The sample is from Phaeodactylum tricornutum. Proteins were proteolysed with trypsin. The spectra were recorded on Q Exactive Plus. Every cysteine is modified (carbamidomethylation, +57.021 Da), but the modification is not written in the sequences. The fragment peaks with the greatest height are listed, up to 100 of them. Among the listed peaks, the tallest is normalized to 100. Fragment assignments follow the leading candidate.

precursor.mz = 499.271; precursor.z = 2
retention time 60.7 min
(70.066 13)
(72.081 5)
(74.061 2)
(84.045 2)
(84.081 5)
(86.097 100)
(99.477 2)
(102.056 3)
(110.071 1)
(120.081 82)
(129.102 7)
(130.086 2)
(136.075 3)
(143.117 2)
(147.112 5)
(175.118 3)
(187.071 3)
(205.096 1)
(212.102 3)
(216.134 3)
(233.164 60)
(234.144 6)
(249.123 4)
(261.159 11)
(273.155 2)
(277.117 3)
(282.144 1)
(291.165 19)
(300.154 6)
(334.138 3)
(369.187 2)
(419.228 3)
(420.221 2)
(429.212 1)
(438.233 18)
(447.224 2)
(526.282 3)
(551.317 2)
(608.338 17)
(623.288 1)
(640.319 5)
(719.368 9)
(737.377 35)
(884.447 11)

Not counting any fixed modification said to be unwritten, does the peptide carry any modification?
None.

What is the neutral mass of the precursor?
With 1.00728 as the proton mass, (m/z − 1.00728) × 2 = 996.527 Da.

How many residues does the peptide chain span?
Its length is 9 residues.

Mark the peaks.
* 147.11 = y1+
* 234.14 = y2+
* 291.17 = y3+
* 438.23 = y4+
* 551.32 = y5+
* 608.34 = y6+
* 737.38 = y7+
* 884.45 = y8+
* 261.16 = b2+
* 447.22 = b4+
* 129.10 = y1-H2O+
* 130.09 = y1-NH3+
* 216.13 = y2-H2O+
* 273.16 = y3-H2O+
* 420.22 = y4-H2O+
* 719.37 = y7-H2O+
* 429.21 = b4-H2O+
* 233.16 = a2+
* 419.23 = a4+
* 187.07 = int EG
* 205.10 = int FG
* 249.12 = int FE-CO
* 277.12 = int FE
* 282.14 = int EGL-H2O
* 300.15 = int EGL
* 334.14 = int FEG
* 84.05 = Imm-E-H2O
* 84.08 = Imm-K-NH3
* 86.10 = Imm-L/I
* 102.06 = Imm-E
* 120.08 = Imm-F

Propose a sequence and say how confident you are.
LFEGLFGSK
Match probability: 0.99

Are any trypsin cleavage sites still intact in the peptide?
No, none.

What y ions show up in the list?
y1, y2, y3, y4, y5, y6, y7 and y8.

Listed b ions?
b2 and b4.